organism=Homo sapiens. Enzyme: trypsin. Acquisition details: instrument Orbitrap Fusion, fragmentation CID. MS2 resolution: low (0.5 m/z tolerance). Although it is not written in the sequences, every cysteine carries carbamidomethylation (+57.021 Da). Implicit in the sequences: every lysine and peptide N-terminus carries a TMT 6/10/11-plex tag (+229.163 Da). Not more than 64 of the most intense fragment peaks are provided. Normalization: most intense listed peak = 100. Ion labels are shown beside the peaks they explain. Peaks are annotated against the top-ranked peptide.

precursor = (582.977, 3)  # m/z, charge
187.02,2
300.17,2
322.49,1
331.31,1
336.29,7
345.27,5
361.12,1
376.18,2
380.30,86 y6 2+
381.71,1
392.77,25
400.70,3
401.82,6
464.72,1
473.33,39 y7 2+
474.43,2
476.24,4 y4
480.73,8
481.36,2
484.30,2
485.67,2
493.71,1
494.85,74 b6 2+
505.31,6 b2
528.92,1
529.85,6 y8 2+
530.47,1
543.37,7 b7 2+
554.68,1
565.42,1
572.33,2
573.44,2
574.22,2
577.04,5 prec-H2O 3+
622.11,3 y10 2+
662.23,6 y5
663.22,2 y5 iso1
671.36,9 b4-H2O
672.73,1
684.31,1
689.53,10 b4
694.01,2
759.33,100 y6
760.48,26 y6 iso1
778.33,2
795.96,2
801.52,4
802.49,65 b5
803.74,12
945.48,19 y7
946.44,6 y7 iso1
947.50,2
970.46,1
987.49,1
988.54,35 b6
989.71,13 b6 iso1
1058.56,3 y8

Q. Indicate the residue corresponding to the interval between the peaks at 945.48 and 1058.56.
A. The step is 113.08; leucine or isoleucine (L/I) has residue mass 113.08 and matches it.

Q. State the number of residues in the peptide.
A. It has 12 residues.

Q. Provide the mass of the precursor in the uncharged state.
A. Taking the proton mass 1.00728 off the m/z and then multiplying by 3 gives 1745.909 Da.

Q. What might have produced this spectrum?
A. FQPSLWPWDSVR [firm]